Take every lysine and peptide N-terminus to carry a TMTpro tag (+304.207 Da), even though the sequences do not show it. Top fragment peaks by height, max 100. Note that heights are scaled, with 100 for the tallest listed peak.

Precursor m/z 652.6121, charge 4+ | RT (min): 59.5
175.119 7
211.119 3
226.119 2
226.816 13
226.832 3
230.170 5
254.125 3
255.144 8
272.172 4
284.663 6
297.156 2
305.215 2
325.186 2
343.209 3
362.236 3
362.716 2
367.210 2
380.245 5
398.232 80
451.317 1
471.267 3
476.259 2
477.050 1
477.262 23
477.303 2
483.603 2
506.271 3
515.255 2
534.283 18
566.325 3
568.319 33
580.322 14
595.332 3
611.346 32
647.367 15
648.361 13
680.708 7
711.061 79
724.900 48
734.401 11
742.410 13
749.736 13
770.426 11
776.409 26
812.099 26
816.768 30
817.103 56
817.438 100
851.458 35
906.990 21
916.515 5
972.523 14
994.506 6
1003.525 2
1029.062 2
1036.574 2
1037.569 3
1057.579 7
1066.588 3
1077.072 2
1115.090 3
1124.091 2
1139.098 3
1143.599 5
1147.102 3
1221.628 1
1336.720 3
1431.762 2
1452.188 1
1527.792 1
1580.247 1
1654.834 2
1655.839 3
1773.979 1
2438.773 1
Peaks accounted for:
  175.119 y1
  226.119 internal PQ
  255.144 y2-NH3
  272.172 y2
  284.663 y5++
  297.156 internal PQA
  305.215 tag ion
  325.186 internal PIN
  343.209 y3
  362.236 b1
  362.716 y6++
  398.232 y7++
  471.267 y4
  477.262 b2
  483.603 y13+++
  506.271 y9++
  534.283 b3
  568.319 y5
  580.322 b9++
  611.346 y17+++
  647.367 b4
  648.361 parent-NH3++++
  680.708 b17+++
  711.061 y20+++
  724.900 y13++
  742.410 b12++
  776.409 b5
  851.458 y16-NH3++
  906.990 b15++
  916.515 y17++
  972.523 y18-NH3++
  994.506 y9-NH3
  1029.062 y19-NH3++
  1037.569 y19++
  1057.579 y20-NH3++
  1115.090 y21-NH3++
  1221.628 y11-NH3
  1431.762 y13-NH3
Putative peptide: GN(deam)GIELGGRPINISEARPQAPR
How sure: 0.99
Explained intensity: 63%
Bond coverage: 15 of 21
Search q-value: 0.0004
Protein match: RNA-binding protein (rbp, Q6MQW4)
Observed mass: 2606.419 Da

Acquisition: Proteolytic enzyme: trypsin. Instrument used: Orbitrap Fusion Lumos.